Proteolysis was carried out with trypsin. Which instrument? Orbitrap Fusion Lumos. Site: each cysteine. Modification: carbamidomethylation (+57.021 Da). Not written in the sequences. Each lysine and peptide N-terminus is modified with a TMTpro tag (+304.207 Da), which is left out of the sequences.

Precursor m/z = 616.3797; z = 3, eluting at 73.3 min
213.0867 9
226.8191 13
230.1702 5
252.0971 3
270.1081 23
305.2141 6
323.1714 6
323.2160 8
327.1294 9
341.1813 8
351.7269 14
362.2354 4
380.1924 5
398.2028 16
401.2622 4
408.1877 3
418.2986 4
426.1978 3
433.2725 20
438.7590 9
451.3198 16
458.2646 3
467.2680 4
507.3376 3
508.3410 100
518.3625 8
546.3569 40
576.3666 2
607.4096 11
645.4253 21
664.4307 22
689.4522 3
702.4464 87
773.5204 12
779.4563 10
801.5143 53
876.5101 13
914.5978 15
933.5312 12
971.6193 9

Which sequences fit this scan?
GAIVGVIGPN[Deamidated]GVGK - firm, 99%

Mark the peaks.
213.0867 internal-PN[Deamidated], 270.1081 internal-GPN[Deamidated], 305.2141 cleaved tag, 327.1294 internal-GPN[Deamidated]G, 362.2354 b1, 426.1978 internal-PN[Deamidated]GVG, 433.2725 b2, 438.7590 y6^2+, 451.3198 y1, 467.2680 y7^2+, 508.3410 y2, 518.3625 a3, 546.3569 b3, 607.4096 y3, 645.4253 b4, 664.4307 y4, 702.4464 b5, 773.5204 a6, 779.4563 y5, 801.5143 b6, 876.5101 y6, 914.5978 b7, 933.5312 y7, 971.6193 b8